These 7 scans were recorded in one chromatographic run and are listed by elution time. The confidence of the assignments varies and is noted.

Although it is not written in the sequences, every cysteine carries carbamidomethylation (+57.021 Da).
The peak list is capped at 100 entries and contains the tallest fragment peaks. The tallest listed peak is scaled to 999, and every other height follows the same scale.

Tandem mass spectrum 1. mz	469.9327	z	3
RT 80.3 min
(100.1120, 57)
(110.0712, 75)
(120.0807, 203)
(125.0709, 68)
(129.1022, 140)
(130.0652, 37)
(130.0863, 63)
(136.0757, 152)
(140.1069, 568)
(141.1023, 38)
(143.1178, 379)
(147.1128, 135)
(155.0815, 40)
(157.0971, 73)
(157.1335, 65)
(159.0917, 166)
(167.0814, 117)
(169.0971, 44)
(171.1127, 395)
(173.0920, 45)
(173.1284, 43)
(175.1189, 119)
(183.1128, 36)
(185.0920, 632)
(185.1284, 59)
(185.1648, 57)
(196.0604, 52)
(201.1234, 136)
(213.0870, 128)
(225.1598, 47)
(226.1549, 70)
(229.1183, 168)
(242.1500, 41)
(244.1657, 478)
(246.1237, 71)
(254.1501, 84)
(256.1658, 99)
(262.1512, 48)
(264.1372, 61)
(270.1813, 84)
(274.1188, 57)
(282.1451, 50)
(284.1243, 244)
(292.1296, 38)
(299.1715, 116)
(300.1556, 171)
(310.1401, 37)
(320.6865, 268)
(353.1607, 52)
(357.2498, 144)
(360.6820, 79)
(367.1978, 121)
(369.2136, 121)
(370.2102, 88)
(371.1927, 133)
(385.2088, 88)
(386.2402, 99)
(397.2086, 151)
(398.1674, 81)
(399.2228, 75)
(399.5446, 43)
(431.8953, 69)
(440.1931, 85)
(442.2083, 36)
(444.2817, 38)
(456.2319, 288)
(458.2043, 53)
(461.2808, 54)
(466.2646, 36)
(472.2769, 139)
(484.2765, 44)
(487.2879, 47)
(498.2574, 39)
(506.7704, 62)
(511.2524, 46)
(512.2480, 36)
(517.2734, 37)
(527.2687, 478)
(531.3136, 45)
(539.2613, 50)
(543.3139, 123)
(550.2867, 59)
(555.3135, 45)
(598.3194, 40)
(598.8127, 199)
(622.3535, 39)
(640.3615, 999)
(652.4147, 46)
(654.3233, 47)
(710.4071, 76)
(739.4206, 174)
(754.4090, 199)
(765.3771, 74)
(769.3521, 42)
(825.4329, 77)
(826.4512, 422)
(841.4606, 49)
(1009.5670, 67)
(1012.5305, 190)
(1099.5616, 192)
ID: VAVEAK[Propionyl]NPADLPK
How sure: fairly confident
Precursor error: -0.5 ppm
Matched intensity: 40%
Bond coverage: 10 of 12
Precursor neutral mass: 1406.776 Da
Interpreted peaks: y6 = 640.3615, y2 = 244.1657, b2 = 171.1127, a2 = 143.1178, y6(2+) = 320.6865, internal PAD = 284.1243, y7 = 754.4090, internal AVE = 300.1556, internal PADL = 397.2086, y3 = 357.2498, y1-18 = 129.1022, y4 = 472.2769, y1 = 147.1128, internal AVEA = 371.1927, y5 = 543.3139, internal EAK[Propionyl]-18 = 367.1978, internal EAK[Propionyl] = 385.2088, internal AK[Propionyl]N = 370.2102, b3 = 270.1813, internal NPAD = 398.1674, b4 = 399.2228, y2-18 = 226.1549, y9 = 1009.5670, y1-17 = 130.0863, internal AVE-18 = 282.1451, internal VEAK[Propionyl] = 484.2765, y6-18 = 622.3535, b10-18(2+) = 517.2734

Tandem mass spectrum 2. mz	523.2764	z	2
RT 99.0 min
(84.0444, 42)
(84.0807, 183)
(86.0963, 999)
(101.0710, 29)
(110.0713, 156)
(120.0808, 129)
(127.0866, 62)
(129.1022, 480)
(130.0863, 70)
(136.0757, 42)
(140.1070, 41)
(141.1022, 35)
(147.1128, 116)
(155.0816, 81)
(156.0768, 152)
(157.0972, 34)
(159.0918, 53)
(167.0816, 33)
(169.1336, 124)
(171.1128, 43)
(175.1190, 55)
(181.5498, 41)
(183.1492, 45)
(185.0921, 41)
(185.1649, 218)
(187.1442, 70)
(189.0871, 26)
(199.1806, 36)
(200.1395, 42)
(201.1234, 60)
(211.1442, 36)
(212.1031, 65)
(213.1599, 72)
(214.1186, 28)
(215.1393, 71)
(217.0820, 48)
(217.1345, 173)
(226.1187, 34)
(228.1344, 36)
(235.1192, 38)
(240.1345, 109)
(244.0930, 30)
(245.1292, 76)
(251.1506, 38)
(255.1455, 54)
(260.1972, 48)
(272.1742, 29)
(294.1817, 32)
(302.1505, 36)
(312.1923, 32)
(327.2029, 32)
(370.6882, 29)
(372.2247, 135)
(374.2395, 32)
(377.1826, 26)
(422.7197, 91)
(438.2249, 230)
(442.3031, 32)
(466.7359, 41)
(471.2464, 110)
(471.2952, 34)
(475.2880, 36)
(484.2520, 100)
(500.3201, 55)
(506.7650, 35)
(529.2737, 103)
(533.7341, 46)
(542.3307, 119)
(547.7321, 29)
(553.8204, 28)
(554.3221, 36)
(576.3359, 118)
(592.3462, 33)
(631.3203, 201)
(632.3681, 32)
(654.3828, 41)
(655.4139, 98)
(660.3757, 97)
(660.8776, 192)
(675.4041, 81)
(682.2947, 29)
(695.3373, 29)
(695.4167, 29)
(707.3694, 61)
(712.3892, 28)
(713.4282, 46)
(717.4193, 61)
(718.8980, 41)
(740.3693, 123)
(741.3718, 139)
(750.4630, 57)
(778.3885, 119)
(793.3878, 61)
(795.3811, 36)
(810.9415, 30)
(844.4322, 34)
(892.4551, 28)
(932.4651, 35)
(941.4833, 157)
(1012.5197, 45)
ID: no reliable match
Precursor neutral mass: 1044.538 Da

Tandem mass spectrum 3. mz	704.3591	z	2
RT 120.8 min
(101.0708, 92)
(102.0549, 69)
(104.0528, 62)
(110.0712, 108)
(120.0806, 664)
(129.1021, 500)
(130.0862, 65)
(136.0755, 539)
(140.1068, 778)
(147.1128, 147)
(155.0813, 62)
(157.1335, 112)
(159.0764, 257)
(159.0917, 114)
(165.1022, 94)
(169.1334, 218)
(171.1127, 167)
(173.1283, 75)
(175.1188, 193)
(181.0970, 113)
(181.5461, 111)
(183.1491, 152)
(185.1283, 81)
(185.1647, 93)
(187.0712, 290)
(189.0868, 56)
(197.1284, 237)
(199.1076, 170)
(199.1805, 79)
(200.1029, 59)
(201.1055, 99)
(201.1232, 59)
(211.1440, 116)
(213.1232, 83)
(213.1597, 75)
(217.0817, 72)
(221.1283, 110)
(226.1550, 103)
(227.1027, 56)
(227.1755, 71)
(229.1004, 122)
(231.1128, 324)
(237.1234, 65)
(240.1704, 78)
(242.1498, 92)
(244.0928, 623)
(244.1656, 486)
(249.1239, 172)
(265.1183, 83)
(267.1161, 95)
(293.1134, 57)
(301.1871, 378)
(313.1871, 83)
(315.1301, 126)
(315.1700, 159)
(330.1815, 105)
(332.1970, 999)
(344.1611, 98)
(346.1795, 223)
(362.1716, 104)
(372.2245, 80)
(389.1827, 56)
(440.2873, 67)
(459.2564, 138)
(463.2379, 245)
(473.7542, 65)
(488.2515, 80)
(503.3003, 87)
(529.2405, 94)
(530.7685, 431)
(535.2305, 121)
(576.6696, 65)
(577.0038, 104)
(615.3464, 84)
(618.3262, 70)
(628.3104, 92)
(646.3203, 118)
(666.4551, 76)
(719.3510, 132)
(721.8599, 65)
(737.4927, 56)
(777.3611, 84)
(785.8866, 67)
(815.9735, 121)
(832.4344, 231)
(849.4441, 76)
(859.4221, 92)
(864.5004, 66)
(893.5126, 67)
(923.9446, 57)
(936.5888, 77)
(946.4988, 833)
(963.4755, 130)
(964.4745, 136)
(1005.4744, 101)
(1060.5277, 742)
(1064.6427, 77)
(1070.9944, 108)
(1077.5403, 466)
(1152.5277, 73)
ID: FTVPMLK[Propionyl]EACR
How sure: fairly confident
Precursor error: -1.0 ppm
Matched intensity: 21%
Bond coverage: 7 of 10
Precursor neutral mass: 1406.704 Da
Interpreted peaks: y8 = 1060.5277, immonium F = 120.0806, y8(2+) = 530.7685, b2-18 = 231.1128, y6 = 832.4344, y1 = 175.1188, b2 = 249.1239, y7+i = 964.4745, y5 = 719.3510, y7 = 963.4755, y4 = 535.2305, a2 = 221.1283, b3-18 = 330.1815, immonium E = 102.0549, immonium M = 104.0528

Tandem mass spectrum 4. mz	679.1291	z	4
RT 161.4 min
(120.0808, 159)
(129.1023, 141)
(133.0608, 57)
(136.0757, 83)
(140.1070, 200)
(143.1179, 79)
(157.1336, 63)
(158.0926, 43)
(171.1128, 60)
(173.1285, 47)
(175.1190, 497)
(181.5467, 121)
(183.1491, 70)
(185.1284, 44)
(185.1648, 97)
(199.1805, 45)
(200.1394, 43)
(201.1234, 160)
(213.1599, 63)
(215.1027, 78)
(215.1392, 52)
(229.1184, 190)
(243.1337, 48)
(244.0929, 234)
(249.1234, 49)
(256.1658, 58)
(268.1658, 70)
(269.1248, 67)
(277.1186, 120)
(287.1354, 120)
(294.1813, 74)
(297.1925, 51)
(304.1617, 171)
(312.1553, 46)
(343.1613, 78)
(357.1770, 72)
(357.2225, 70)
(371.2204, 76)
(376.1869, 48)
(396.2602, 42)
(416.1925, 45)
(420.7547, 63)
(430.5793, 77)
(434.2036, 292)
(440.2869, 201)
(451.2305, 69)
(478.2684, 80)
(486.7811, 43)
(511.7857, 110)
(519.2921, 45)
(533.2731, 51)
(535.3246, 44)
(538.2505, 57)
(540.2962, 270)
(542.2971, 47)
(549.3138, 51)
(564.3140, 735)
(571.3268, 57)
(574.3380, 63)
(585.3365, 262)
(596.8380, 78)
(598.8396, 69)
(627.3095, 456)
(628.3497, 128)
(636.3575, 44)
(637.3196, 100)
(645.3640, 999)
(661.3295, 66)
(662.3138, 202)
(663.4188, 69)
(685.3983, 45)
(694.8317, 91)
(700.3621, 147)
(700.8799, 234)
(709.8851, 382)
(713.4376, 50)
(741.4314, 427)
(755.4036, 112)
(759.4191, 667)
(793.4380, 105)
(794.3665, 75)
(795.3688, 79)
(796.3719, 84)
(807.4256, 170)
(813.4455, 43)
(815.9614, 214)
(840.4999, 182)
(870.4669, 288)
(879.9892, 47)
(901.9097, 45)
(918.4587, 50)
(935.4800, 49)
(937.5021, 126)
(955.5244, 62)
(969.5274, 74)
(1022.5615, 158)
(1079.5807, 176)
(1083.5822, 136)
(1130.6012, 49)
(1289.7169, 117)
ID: not identified
Precursor neutral mass: 2712.487 Da

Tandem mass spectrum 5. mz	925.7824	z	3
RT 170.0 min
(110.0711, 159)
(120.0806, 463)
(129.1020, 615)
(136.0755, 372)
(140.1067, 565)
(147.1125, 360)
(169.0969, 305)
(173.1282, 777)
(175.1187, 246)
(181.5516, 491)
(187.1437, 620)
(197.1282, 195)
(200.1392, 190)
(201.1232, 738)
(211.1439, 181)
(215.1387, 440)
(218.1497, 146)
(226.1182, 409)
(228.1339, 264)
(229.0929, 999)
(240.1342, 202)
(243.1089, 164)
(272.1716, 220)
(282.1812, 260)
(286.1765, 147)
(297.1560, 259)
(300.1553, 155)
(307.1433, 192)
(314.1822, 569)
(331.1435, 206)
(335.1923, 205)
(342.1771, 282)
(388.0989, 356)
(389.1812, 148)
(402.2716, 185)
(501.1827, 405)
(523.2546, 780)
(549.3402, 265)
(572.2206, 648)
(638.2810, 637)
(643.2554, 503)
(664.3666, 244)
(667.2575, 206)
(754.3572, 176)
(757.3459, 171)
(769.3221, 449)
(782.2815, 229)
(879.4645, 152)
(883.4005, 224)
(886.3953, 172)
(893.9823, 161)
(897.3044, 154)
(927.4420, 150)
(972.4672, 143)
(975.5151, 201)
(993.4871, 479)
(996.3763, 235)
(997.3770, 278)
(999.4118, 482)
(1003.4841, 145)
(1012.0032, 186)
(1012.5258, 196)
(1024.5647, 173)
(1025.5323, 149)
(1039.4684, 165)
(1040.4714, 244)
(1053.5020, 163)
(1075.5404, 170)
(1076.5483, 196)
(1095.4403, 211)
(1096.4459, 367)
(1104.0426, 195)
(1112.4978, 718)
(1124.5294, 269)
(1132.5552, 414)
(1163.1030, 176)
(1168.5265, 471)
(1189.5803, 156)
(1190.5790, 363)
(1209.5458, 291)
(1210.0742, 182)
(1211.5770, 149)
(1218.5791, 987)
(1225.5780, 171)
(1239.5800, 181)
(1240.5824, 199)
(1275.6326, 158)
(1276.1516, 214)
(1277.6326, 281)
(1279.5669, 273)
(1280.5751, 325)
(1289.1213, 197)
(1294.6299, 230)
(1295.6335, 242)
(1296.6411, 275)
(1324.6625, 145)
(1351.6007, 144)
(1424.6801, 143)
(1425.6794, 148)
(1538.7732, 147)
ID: TVLSANADHMAQIEGLMDDVDFK[Propionyl]AK
How sure: tentative
Precursor neutral mass: 2774.325 Da
Interpreted peaks: a2 = 173.1282, b2 = 201.1232, y1-18 = 129.1020, y8 = 993.4871, immonium F = 120.0806, y1 = 147.1125, y11+2i = 1296.6411, y9 = 1124.5294, y4 = 549.3402, y5 = 664.3666, y11+i = 1295.6335, y11 = 1294.6299, b12+i = 1240.5824, y2-18 = 200.1392, y3 = 402.2716, b12 = 1239.5800, immonium H = 110.0711, a12 = 1211.5770, y2 = 218.1497

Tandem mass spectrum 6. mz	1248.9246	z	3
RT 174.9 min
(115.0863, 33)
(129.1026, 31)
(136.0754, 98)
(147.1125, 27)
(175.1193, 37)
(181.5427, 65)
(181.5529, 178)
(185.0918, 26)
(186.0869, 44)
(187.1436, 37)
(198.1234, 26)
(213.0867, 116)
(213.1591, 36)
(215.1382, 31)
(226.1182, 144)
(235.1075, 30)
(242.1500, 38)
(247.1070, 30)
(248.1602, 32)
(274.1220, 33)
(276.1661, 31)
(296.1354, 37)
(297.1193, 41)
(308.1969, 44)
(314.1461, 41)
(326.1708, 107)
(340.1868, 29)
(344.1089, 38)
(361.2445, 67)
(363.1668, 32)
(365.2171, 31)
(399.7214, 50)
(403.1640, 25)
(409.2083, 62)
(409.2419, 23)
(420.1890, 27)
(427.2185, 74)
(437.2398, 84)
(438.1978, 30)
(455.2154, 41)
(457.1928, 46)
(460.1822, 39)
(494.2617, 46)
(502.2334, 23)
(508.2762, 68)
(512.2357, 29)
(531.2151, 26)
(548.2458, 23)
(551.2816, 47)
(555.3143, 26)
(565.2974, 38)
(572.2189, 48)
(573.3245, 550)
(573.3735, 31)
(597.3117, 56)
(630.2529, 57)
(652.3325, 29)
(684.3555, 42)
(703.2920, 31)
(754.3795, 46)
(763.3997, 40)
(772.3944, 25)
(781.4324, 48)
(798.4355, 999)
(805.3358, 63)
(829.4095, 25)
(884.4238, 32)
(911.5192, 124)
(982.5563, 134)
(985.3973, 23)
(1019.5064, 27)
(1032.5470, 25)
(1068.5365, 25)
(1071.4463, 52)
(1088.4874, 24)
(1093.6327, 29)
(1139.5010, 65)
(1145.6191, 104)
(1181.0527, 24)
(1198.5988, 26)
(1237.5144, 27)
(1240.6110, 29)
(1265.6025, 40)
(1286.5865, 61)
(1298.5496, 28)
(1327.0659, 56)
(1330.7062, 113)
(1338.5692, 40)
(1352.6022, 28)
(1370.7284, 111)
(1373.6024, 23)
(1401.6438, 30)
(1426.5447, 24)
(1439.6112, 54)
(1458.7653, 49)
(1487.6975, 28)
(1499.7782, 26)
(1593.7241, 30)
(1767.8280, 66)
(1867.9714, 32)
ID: VLECLASGIVMPDGSGIYDPCEK[Propionyl]EATDAIGHLDR
How sure: doubtful
Precursor neutral mass: 3743.752 Da
Interpreted peaks: immonium Y = 136.0754, y15 = 1767.8280, y23(2+) = 1286.5865, y5 = 597.3117, y7 = 781.4324, y1 = 175.1193, b2 = 213.1591, y15(2+) = 884.4238, y25(2+) = 1401.6438, y10 = 1068.5365, b4 = 502.2334

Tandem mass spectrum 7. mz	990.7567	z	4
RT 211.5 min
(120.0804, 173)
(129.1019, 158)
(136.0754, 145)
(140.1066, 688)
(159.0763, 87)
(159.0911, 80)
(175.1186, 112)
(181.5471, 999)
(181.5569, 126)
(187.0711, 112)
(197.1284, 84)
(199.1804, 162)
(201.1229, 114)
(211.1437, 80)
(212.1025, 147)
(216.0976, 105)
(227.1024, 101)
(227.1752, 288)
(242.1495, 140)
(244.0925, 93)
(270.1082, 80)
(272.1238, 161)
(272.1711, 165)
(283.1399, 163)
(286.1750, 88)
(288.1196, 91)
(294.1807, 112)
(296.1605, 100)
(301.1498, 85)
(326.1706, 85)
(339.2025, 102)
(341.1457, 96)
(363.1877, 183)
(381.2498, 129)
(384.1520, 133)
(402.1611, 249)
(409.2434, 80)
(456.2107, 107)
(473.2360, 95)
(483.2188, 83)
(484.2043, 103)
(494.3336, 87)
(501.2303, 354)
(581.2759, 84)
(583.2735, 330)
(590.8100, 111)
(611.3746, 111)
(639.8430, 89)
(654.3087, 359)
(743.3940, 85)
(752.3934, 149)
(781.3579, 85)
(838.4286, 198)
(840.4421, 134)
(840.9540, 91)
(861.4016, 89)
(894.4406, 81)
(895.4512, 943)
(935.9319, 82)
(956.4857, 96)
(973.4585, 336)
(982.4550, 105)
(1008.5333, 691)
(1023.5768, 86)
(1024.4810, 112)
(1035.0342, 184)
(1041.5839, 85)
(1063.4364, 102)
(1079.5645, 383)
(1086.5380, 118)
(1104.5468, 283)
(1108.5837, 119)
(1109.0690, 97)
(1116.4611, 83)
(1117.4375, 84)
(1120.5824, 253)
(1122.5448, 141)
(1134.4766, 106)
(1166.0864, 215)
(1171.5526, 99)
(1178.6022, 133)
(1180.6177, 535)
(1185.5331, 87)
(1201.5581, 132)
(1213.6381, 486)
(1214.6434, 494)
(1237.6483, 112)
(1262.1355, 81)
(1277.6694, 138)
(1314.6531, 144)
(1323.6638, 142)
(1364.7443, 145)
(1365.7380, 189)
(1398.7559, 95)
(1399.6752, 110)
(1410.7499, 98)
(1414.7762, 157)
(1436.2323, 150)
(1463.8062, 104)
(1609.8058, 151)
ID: GPVGNEPLVTDVVLQSFPPLPSCEILDIN[Deamidated]DEQTLPR
How sure: fairly confident
Precursor error: +2.6 ppm
Matched intensity: 10%
Bond coverage: 10 of 35
Precursor neutral mass: 3958.998 Da
Interpreted peaks: y8 = 973.4585, y19(2+) = 1104.5468, immonium F = 120.0804, y2 = 272.1711, y11 = 1314.6531, b13 = 1277.6694, b12 = 1178.6022, y10 = 1201.5581, y9 = 1086.5380, y1 = 175.1186, y6 = 743.3940

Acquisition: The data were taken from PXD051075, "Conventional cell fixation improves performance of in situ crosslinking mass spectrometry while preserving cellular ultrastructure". Species in the dataset: Escherichia coli and Homo sapiens. Sample details: strain: A549; material: cells; treatment: no fixation; dose: 1 mM labeling reagent; time: 30 min labeling; medium: Ham's F-12K with 10% FBS. Proteolysis was carried out with trypsin. For these measurements the instrument was Orbitrap Eclipse and fragmentation was done by HCD.